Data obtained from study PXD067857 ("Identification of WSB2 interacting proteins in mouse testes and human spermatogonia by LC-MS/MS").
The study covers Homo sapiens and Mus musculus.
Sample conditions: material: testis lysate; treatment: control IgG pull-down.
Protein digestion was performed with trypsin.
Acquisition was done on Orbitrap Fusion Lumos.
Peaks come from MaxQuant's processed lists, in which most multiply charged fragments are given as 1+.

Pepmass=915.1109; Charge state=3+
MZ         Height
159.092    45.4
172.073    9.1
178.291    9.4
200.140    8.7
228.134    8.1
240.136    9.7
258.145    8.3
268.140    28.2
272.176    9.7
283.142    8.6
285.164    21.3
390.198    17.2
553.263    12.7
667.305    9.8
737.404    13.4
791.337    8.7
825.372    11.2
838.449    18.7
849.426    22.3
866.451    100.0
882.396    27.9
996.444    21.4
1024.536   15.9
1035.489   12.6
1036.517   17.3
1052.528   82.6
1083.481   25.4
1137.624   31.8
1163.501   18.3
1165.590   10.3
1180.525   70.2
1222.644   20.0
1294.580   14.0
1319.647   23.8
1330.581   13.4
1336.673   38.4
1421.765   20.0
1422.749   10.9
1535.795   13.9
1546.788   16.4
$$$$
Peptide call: QRPGQGLEWIGNINPSNGGTNYNEK (0.99)
Modified residues: none | Chemical formula: C117H179N37O40 | Calculated monoisotopic mass: 2742.3110 Da | Error: -0.0 ppm | Bond coverage: 15 of 24 | Measured neutral mass: 2742.311 Da
Annotation:
* 390.198 = y3
* 553.263 = y4
* 667.305 = y5
* 825.372 = y7
* 882.396 = y8
* 996.444 = y9
* 1083.481 = y10
* 1180.525 = y11
* 1294.580 = y12
* 285.164 = b2
* 737.404 = b7
* 866.451 = b8
* 1052.528 = b9
* 1222.644 = b11
* 1336.673 = b12
* 258.145 = y2-H2O
* 1163.501 = y11-NH3
* 268.140 = b2-NH3
* 849.426 = b8-NH3
* 1035.489 = b9-NH3
* 1319.647 = b12-NH3
* 1546.788 = b14-NH3
* 838.449 = a8
* 1024.536 = a9
* 172.073 = int(GN)
* 200.140 = int(NI-CO)
* 228.134 = int(NI)
* 283.142 = int(PGQ)
* 159.092 = imm W